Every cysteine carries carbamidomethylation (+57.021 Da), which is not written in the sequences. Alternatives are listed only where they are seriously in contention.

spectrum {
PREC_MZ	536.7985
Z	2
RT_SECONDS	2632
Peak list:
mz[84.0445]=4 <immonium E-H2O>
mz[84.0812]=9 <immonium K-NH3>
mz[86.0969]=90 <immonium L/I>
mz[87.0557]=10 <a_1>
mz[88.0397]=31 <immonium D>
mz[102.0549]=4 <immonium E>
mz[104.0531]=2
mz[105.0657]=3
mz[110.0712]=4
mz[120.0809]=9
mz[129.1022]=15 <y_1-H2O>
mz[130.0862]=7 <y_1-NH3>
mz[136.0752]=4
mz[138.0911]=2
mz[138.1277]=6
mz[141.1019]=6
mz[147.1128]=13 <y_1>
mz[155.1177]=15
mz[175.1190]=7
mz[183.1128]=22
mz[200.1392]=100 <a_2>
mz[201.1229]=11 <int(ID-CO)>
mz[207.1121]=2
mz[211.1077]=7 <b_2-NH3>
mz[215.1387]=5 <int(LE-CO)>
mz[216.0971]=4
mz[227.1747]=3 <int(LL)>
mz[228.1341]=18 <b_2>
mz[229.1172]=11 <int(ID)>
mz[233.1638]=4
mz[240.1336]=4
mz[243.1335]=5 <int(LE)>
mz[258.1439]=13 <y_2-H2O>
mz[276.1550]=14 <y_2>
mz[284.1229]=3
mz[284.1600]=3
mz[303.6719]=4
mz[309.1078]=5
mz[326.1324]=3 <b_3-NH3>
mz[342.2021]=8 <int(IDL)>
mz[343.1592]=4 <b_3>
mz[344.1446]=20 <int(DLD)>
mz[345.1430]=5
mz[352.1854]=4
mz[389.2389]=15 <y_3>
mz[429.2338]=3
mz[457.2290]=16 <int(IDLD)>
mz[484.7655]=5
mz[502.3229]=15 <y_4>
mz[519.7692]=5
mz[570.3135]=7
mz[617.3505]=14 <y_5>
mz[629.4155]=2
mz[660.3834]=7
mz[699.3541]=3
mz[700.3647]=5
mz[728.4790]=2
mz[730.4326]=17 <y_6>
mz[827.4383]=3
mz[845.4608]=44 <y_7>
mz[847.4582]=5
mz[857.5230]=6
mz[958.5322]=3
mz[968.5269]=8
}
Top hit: NIDLDLLEK, probability 0.99
Modified residues: none
Chemical formula: C47H81N11O17
Precursor mass error: +1.2 ppm
Cleavages seen: 7 of 8
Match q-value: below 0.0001
Observed mass: 1071.582 Da

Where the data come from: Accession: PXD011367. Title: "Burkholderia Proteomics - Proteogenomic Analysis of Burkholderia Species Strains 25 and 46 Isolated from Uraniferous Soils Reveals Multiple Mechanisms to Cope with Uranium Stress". Sample species: Burkholderia sp. H5.7(2011). Sample conditions: strain: SRS-46; genome: SAMN08567954; material: cells; treatment: uranyl nitrate; dose: 1000 µM uranium; time: 1 day; medium: 4 M medium with 0.04% yeast extract. Protease used: trypsin. Instrument of acquisition: Q Exactive.